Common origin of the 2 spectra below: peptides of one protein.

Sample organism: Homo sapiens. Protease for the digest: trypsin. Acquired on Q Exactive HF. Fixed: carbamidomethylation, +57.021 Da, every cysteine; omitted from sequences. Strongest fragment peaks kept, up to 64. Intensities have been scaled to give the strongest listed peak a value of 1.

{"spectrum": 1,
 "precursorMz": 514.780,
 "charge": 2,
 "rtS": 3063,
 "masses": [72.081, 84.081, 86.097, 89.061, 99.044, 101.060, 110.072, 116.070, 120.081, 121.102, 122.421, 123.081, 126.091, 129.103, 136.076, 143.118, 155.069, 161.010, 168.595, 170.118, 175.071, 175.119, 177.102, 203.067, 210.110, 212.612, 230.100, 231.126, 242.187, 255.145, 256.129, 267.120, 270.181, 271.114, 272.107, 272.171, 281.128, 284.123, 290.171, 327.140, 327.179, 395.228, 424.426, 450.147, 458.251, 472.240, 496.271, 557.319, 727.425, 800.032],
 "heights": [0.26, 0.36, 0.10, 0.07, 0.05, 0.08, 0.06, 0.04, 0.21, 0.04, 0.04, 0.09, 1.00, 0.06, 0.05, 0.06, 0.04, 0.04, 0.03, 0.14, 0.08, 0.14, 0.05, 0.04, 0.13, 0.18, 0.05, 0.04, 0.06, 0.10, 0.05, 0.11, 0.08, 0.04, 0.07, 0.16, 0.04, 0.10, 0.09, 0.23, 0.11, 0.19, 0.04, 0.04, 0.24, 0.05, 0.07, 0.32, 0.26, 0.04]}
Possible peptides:
* DSVK(ac)VWPR | high, 99%
Matched peaks:
m/z 175.119: y1+
m/z 272.171: y2+
m/z 458.251: y3+
m/z 557.319: y4+
m/z 727.425: y5+
m/z 203.067: b2+
m/z 472.240: b4+
m/z 255.145: y2-NH3+
m/z 284.123: b3-H2O+
m/z 175.071: a2+
m/z 72.081: immonium V
m/z 126.091: immonium K(ac)-NH3
m/z 143.118: immonium K(ac)

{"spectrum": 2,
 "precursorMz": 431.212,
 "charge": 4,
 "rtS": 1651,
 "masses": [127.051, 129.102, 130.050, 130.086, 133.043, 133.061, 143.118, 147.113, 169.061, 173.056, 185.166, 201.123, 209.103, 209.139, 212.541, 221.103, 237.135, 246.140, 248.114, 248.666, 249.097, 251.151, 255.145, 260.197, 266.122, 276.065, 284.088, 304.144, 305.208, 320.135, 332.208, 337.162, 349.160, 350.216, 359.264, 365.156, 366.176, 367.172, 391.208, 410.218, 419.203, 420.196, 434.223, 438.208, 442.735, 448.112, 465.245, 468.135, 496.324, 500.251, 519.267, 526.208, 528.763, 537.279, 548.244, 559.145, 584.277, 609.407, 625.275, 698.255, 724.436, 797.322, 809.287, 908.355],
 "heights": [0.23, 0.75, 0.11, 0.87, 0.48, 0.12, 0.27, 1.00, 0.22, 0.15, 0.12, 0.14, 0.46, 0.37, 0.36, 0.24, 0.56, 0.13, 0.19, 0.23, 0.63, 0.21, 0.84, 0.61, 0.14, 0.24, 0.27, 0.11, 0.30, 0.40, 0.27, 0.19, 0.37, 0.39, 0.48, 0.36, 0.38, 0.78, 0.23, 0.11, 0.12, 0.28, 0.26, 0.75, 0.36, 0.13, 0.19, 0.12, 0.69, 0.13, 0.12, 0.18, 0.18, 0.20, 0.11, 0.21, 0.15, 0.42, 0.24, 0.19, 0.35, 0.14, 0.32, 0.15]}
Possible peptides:
* TQHAVEGDCDIHVLK | high, 99%
Matched peaks:
m/z 147.113: y1+
m/z 260.197: y2+
m/z 359.264: y3+
m/z 496.324: y4+
m/z 248.666: y4++
m/z 609.407: y5+
m/z 305.208: y5++
m/z 724.436: y6+
m/z 442.735: y7++
m/z 500.251: y8++
m/z 528.763: y9++
m/z 367.172: b3+
m/z 438.208: b4+
m/z 537.279: b5+
m/z 129.102: y1-H2O+
m/z 130.086: y1-NH3+
m/z 434.223: y7-NH3++
m/z 584.277: y10-H2O++
m/z 349.160: b3-H2O+
m/z 420.196: b4-H2O+
m/z 519.267: b5-H2O+
m/z 410.218: a4+
m/z 173.056: int GD
m/z 209.103: int HA
m/z 209.139: int HV-CO
m/z 237.135: int HV
m/z 251.151: int IH
m/z 266.122: int QH
m/z 276.065: int DC
m/z 337.162: int QHA
m/z 350.216: int IHV
m/z 366.176: int DIH
m/z 448.112: int GDCD
m/z 465.245: int DIHV
m/z 526.208: int CDIH
m/z 133.043: immonium C(cam)

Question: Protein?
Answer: Alpha-2-HS-glycoprotein (AHSG, P12763, Bos taurus).

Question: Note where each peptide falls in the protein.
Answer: DSVKVWPR (64-71), TQHAVEGDCDIHVLK (106-120).

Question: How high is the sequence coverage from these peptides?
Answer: Residue count: 23 covered of 359 total (6%).